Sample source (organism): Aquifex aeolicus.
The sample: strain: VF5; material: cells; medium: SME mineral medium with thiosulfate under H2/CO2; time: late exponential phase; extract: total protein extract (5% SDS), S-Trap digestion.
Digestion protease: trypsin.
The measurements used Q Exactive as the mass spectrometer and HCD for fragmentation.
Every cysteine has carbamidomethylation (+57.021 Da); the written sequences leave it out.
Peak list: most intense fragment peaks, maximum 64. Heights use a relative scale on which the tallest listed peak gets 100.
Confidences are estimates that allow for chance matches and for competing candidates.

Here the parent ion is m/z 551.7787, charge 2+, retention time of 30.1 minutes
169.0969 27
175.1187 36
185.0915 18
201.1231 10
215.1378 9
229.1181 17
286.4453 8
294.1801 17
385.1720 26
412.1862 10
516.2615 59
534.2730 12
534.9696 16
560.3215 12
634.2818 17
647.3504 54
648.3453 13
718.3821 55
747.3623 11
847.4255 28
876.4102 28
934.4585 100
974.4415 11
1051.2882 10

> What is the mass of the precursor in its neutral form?
The neutral mass is 1101.543 Da, from (m/z − 1.00728) × 2.

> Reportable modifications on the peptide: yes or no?
Nope.

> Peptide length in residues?
11 residues in total.

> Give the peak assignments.
y1 = 175.12, y6 = 647.35, y7 = 718.38, y8 = 847.43, y9 = 934.46, y10 2+ = 516.26, b2 = 169.10, b4 = 385.17, PS internal = 185.09

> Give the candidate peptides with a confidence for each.
APSEASSNLAR 0.99

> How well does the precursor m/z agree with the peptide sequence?
The calculated m/z is 551.7780, so the error is +1.3 ppm.

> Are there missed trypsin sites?
None.

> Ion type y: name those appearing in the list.
y1, y6, y7, y8, y9 and y10.